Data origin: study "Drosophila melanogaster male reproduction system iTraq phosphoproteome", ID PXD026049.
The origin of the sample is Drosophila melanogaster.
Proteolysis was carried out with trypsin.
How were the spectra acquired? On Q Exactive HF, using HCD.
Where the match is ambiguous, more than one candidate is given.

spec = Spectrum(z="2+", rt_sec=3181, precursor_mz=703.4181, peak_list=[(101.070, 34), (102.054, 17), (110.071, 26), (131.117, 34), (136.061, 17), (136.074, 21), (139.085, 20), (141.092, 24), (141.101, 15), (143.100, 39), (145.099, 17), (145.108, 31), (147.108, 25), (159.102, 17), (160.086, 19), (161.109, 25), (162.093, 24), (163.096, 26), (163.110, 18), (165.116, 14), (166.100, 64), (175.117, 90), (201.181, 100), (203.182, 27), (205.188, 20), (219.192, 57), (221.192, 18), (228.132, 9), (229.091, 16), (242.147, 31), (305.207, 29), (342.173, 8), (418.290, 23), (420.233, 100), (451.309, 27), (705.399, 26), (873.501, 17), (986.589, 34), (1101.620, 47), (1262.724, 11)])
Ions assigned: 175.117 y1 +R | 873.501 y8 | 986.589 y9 +L | 420.233 b1 +(itraq8)-D | 705.399 b4 +LTA | 101.070 Q immonium | 305.207 tag ion
Hits:
1. (itraq8)-DLTALQATIR, probability 90%
Monoisotopic mass: 1404.8243 Da
Explained intensity: 27%
Bond coverage: 4 of 9
From protein: ATP synthase subunit O, mitochondrial (ATPsynO, Q24439)
Location: 56-65
Species: Drosophila melanogaster
Precursor neutral mass: 1404.822 Da